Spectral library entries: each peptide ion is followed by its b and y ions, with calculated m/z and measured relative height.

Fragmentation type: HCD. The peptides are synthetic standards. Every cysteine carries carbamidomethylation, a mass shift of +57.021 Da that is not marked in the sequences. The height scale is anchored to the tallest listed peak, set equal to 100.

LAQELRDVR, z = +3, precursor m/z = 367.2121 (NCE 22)
175.12 1 y1+
185.13 9 b2+
274.19 39 y2+
329.70 7 y5++
394.22 6 y6++
458.25 66 y7++
493.77 100 y8++

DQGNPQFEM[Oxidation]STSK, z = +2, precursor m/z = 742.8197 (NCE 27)
147.11 2 y1+
234.14 4 y2+
244.09 40 b2+
301.11 11 b3+
335.19 2 y3+
415.16 25 b4+
422.22 5 y4+
512.21 2 b5+
535.74 45 y9++
569.26 7 y5+
592.77 5 y10++
621.28 2 y11++
640.27 2 b6+
698.30 12 y6+
787.34 2 b7+
845.37 19 y7+
973.43 5 y8+
1070.48 100 y9+
1184.53 5 y10+
1241.55 20 y11+

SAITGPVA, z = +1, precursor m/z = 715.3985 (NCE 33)
159.08 7 b2+
189.12 6 y2+
272.16 20 b3+
286.18 100 y3+
343.20 43 y4+
373.21 15 b4+
430.23 10 b5+
444.25 32 y5+
527.28 3 b6+
557.33 6 y6+
626.35 5 b7+

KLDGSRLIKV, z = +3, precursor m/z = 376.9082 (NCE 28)
118.09 64 y1+
242.19 15 b2+
246.18 46 y2+
329.19 10 b6++
357.21 13 b3+
385.73 18 b7++
386.76 49 y7++
442.27 36 b8++
444.27 72 y8++
500.81 100 y9++
506.32 26 b9++
770.45 92 b7+
772.50 41 y7+
883.54 62 b8+
887.53 46 y8+

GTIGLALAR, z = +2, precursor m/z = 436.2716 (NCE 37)
159.08 6 b2+
175.12 17 y1+
246.16 5 y2+
329.18 2 b4+
359.24 10 y3+
430.28 34 y4+
543.36 18 y5+
600.38 100 y6+
713.47 17 y7+

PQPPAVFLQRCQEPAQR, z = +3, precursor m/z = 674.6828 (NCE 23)
226.12 33 b2+
716.86 1 y11++
850.44 6 y14++
898.96 100 y15++

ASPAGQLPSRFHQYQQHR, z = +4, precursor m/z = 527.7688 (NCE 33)
159.08 15 b2+
175.12 13 y1+
312.18 4 y2+
366.18 3 y5++
430.21 4 y6++
440.24 8 y3+
495.25 8 y11+++
532.94 5 y12+++
568.30 15 y4+
594.64 17 y14+++
618.32 29 y15+++
625.33 2 b7+
645.32 5 b17+++
650.67 20 y16+++
693.84 5 y10++
731.36 16 y5+
742.37 100 y11++
798.91 26 y12++
859.42 6 y6+
862.94 5 y13++
891.45 31 y14++
926.97 18 y15++

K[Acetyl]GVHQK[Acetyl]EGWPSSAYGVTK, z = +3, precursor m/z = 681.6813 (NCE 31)
147.11 4 y1+
228.13 2 b2+
248.16 8 y2+
327.20 2 b3+
347.23 1 y3+
381.72 9 b6++
404.25 9 y4+
446.24 12 b7++
455.24 53 y9++
464.26 6 b4+
474.75 16 b8++
548.28 1 y10++
567.31 10 y5+
567.79 16 b9++
592.32 9 b5+
616.31 3 b10++
638.35 6 y6+
725.38 18 y7+
762.43 14 b6+
812.41 30 y8+
891.47 25 b7+
909.47 100 y9+
948.49 51 b8+
1095.55 1 y10+
1134.57 30 b9+
1152.57 3 y11+

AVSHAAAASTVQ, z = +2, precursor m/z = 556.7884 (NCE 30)
147.08 100 y1+
246.14 21 y2+
340.18 6 b8++
347.19 1 y3+
395.20 4 b4+
434.22 2 y4+
466.24 11 b5+
537.28 12 b6+
608.32 22 b7+
679.35 33 b8+
766.38 11 b9+
867.43 11 b10+
966.50 7 b11+